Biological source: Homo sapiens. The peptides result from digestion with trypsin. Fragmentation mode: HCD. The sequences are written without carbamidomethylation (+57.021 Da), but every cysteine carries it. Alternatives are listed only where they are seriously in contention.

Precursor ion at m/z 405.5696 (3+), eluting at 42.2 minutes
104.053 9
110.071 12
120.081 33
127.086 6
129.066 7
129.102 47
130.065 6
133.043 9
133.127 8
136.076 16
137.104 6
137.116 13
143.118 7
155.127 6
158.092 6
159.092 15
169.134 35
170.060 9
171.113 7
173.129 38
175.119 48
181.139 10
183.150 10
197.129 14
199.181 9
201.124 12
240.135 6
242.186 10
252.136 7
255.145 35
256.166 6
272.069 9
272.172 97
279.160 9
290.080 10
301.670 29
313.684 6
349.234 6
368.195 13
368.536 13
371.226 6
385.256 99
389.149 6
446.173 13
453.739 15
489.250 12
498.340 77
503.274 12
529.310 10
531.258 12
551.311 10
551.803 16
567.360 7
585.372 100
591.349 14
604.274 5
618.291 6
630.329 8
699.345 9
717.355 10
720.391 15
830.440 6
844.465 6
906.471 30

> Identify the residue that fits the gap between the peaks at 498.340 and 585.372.
With a residue mass of 87.032, serine (S) matches the gap of 87.032.

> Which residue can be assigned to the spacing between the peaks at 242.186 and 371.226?
Difference 129.040, in line with glutamate (E) (residue mass 129.043).

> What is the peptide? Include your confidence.
LKECVSILPR [0.99]

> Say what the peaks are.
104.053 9 unknown
110.071 12 unknown
120.081 33 unknown
127.086 6 unknown
129.066 7 unknown
129.102 47 unknown
130.065 6 unknown
133.043 9 immonium C(cam)
133.127 8 unknown
136.076 16 unknown
137.104 6 unknown
137.116 13 unknown
143.118 7 unknown
155.127 6 unknown
158.092 6 y1-NH3
159.092 15 unknown
169.134 35 unknown
170.060 9 unknown
171.113 7 unknown
173.129 38 internal SI-CO
175.119 48 y1
181.139 10 unknown
183.150 10 unknown
197.129 14 unknown
199.181 9 unknown
201.124 12 internal SI
240.135 6 unknown
242.186 10 b2
252.136 7 unknown
255.145 35 y2-NH3
256.166 6 unknown
272.069 9 internal EC-H2O
272.172 97 y2
279.160 9 unknown
290.080 10 internal EC
301.670 29 unknown
313.684 6 unknown
349.234 6 unknown
368.195 13 unknown
368.536 13 unknown
371.226 6 b3
385.256 99 y3
389.149 6 internal ECV
446.173 13 unknown
453.739 15 unknown
489.250 12 unknown
498.340 77 y4
503.274 12 unknown
529.310 10 unknown
531.258 12 b4
551.311 10 y9(2+)
551.803 16 unknown
567.360 7 y5-H2O
585.372 100 y5
591.349 14 unknown
604.274 5 unknown
618.291 6 unknown
630.329 8 b5
699.345 9 b6-H2O
717.355 10 b6
720.391 15 unknown
830.440 6 b7
844.465 6 y7
906.471 30 unknown

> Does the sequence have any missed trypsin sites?
Missed sites: 1, after K2.

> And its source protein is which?
Tumor necrosis factor ligand superfamily member 13B (TNFSF13B, Q9Y275), residues 24 to 33.

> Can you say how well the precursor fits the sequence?
Theory gives m/z 405.5690; the error is then +1.4 ppm.